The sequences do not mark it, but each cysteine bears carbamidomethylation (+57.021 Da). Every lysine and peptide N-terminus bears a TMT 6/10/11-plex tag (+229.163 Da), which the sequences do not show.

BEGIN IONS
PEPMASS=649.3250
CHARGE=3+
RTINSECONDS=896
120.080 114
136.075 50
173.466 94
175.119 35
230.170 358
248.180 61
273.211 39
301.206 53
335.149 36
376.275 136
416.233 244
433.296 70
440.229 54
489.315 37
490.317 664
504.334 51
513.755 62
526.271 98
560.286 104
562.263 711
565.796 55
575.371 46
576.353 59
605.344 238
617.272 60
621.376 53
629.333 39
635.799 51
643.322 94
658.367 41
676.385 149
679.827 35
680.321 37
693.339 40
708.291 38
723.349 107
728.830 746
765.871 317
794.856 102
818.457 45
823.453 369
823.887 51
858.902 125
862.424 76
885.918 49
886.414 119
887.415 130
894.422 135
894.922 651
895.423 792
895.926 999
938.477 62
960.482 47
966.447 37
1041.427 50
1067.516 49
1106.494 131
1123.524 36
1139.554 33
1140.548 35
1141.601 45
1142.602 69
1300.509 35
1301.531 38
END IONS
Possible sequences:
1. ADGSYREDFADGGK - 0.99
Formula: C78[13C]8H130N20[15N]2O29
Monoisotopic mass: 1944.9583 Da
Mass error: -2.6 ppm
Matched intensity: 53%
Protein match: PWWP domain-containing protein (CTHT_0009460, G0S0B8)
Observed mass: 1944.953 Da
Stretches of unproven order: G3-S4
Ion assignments: b11++ = 728.830, b8++ = 562.263, y3 = 490.317, y6 = 823.453, tag ion = 230.170, y12++ = 765.871, b2 = 416.233, y4 = 605.344, y5 = 676.385, y1 = 376.275, b8-NH3 = 1106.494, immonium F = 120.080, b5 = 723.349, b4 = 560.286, precursor-H2O+++ = 643.322, b6-NH3 = 862.424, y2 = 433.296, y7 = 938.477, b6++ = 440.229, b1 = 301.206, b9++ = 635.799, immonium Y = 136.075, y8 = 1067.516, y5-H2O = 658.367, a1 = 273.211, b8 = 1123.524

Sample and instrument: Sample species: Thermochaetoides thermophila. The sample: strain: CGMCC 3.17990; material: mycelium; medium: CCM medium; time: 3 days growth; temperature: 30, 50 and 55 °C mixed in one TMT set; fraction: 4. The protease used was trypsin. Which instrument and fragmentation? Q Exactive Plus and HCD.